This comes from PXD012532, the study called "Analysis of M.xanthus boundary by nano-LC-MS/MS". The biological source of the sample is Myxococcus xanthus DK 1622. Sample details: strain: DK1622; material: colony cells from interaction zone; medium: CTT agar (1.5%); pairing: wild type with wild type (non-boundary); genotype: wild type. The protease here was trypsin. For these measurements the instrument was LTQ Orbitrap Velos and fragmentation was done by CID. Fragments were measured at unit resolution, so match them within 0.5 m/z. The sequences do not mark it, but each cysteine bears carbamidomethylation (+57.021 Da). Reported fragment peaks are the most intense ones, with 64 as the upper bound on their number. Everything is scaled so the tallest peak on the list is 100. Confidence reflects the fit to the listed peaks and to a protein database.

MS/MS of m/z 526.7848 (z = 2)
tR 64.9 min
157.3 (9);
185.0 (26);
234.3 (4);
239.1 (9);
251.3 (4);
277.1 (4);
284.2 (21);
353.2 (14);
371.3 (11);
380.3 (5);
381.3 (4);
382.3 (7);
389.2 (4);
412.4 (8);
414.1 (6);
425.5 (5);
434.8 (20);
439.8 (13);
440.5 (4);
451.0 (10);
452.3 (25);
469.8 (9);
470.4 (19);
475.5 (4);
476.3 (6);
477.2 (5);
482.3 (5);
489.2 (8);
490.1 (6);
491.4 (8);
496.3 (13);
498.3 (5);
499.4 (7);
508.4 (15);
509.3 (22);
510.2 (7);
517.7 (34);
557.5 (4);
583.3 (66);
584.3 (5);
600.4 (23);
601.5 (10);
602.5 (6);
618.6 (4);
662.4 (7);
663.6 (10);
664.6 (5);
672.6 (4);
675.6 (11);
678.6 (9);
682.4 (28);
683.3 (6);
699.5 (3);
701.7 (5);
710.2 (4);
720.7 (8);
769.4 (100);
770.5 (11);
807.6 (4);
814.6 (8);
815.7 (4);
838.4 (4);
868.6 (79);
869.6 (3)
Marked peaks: 234.3: y2 | 381.3: y3 | 496.3: y4 | 583.3: y5 | 682.4: y6 | 769.4: y7 | 868.6: y8 | 434.8: y8²⁺ | 491.4: y9²⁺ | 284.2: b3 | 371.3: b4 | 470.4: b5 | 557.5: b6 | 672.6: b7 | 452.3: b5-H2O | 157.3: a2 | 517.7: prec-H2O²⁺ | 584.3: y5 iso1 | 683.3: y6 iso1 | 770.5: y7 iso1 | 869.6: y8 iso1
Best candidate: ALVSVSDFSK (near certain)
Modifications: none; Formula: C47H77N11O16; Share of listed intensity explained: 58%; Cleavages seen: 8 of 9; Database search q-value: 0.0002; Source protein: Mechanosensitive ion channel family protein (MXAN_5687, Q1D0J8); Position in protein: 484-493; Taxon: Myxococcus xanthus; Neutral mass: 1051.555 Da